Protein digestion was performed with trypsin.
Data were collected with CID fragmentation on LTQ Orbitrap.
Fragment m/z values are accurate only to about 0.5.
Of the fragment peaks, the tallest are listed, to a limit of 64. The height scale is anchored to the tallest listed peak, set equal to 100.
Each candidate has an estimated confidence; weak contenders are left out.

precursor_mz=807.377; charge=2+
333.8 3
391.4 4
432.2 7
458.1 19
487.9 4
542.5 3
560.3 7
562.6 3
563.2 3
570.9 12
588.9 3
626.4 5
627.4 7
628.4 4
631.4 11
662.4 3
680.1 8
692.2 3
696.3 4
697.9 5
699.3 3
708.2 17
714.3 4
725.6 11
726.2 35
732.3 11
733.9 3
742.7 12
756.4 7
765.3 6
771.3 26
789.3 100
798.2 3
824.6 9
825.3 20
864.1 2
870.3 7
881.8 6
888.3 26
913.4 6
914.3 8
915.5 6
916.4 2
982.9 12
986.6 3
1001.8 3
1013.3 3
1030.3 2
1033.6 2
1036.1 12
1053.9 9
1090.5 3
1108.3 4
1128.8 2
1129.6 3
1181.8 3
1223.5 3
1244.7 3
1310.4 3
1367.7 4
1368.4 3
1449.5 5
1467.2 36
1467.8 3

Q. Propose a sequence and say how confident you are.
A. (ac)-SGFGDGYVGTAQDAVK
Estimated confidence: 99%
Other possibilities: n/a

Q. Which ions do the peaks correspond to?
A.
ion	m/z
y8	789.3
b7	726.2
y8-H2O	771.3
y9	888.3
b8	825.3
b7-H2O	708.2
y15++	742.7
y6	631.4
y7	732.3
y9-H2O	870.3
y4	432.2
y5	560.3
b15-H2O	1449.5
b14	1368.4
b6	563.2
y11-H2O	1090.5
y12	1223.5
y10-H2O	1033.6

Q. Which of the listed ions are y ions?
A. y4, y5, y6, y7, y8, y9, y12 and y15.

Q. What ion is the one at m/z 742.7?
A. m/z 742.7 is identified as y15++, representing the last 15 residues (GFGDGYVGTAQDAVK), charge 2+.

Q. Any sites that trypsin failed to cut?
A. Zero missed sites.